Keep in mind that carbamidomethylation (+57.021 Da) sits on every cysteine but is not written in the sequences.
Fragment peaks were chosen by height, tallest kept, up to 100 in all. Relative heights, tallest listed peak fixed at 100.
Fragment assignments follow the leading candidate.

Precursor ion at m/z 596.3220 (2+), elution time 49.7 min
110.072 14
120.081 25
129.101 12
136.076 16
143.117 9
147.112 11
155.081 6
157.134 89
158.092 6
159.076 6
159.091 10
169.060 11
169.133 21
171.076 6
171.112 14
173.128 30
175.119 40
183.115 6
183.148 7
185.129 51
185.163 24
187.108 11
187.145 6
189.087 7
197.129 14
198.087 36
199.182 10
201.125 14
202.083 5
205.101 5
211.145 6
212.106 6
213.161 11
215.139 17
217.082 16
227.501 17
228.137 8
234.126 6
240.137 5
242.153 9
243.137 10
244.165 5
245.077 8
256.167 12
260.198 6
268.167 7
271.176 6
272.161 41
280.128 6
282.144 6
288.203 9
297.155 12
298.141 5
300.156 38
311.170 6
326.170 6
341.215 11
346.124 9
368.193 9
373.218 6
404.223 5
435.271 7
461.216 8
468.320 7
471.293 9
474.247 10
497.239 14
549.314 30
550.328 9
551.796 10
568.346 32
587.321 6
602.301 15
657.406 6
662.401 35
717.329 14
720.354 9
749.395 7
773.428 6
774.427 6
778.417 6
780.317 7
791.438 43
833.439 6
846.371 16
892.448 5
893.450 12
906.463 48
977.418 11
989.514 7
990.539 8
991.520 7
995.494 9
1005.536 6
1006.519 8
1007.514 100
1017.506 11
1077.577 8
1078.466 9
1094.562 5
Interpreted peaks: y1+ +R at 175.119 | y2+ +L at 288.203 | y3+ +F at 435.271 | y4+ +N at 549.314 | y5+ +I at 662.401 | y6+ +E at 791.438 | y7+ +D at 906.463 | y8+ +T at 1007.514 | b2+ +AL at 185.129 | b9+ at 1017.506 | y1-NH3+ at 158.092 | y2-NH3+ at 271.176 | y6-H2O+ at 773.428 | y8-H2O+ at 989.514 | y9-H2O++ at 551.796 | b3-H2O+ at 268.167 | a2+ at 157.134 | precursor-H2O++ at 587.321 | TDE internal at 346.124 | F immonium at 120.081 | y6-H2O+ M+1 at 774.427
Shortlist:
#1 ALTDEINFLR (confidence 0.99)
Mods: none
Calculated mass: 1190.6295 Da
Mass error: -0.1 ppm
Bonds covered: 8 of 9
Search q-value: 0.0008
Cleavage: one end was not made by the enzyme

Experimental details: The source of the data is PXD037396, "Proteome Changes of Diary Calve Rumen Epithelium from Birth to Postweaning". The analysed material came from Bos taurus. Conditions of this sample: strain: Holstein; material: rumen epithelium. Proteins were cut into peptides with trypsin. Instrument and fragmentation method: Q Exactive HF, HCD.